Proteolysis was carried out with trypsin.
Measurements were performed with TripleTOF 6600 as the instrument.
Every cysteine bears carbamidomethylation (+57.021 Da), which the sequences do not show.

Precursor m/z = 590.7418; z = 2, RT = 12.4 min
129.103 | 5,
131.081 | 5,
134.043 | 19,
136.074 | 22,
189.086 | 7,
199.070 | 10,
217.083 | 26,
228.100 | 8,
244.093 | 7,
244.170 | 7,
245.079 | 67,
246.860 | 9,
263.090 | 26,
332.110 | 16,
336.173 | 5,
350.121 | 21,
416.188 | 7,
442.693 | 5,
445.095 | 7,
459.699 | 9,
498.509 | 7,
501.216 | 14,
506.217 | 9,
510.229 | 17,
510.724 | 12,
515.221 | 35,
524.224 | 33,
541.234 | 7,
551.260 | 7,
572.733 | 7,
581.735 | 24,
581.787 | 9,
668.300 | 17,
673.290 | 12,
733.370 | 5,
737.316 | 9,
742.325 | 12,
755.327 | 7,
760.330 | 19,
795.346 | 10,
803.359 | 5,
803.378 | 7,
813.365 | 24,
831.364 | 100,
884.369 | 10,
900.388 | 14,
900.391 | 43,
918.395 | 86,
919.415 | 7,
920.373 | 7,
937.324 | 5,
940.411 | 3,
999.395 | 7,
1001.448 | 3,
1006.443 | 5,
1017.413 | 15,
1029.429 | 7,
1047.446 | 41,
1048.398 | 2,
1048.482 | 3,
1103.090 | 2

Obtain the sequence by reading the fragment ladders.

At charge 2+, a precursor m/z of 590.7418 gives a neutral mass of 1179.469 Da.

Stepping through the y ions from the C-terminus, beginning from water plus a proton (19.018):
y1 134.043: +115.025 = D
y2 263.090: +129.047 = E
y3 350.121: +87.031 = S
y? 920.373: +570.252 = unidentified residues
y? 1017.413: +97.040 = P
From the final y ion to the full peptide (MH+): 163.06 = Y

Start at 1.007 (a proton) and follow the b series from the N-terminus:
b? 673.290: +672.283 = unidentified residues
b? 760.330: +87.040 = S
b? 831.364: +71.034 = A
b? 918.395: +87.031 = S
b? 1047.446: +129.051 = E
Whole peptide (MH+, less water) minus the last b ion: 115.02 = D

Given the precursor mass, the b ion at 673.290 and the y ion at 920.373 break bonds that are 412.18 apart: unidentified residues

Partial sequence: YP[412.18]SASED.

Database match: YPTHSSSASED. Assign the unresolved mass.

412.18: THSS, 412.171 by calculation
The whole peptide comes to 1179.468 Da, against 1179.469 measured.

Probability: 99%
Annotated peaks: 831.364 (b8); 918.395 (b9); 245.079 (y2-H2O); 1047.446 (b10); 515.221 (b10-H2O^2); 524.224 (b10^2); 217.083 (int(SE)); 263.090 (y2); 581.735 (parent-H2O^2); 813.365 (b8-H2O); 136.074 (imm(Y)); 350.121 (y3); 134.043 (y1); 760.330 (b7); 510.229 (int(PTHSS)); 332.110 (y3-H2O); 1017.413 (y10); 900.388 (b9-H2O); 673.290 (b6); 742.325 (b7-H2O); 199.070 (int(SE-H2O)); 459.699 (b9^2); 189.086 (int(SE-CO)); 416.188 (b8^2); 920.373 (y9); 999.395 (y10-H2O); 1029.429 (b10-H2O)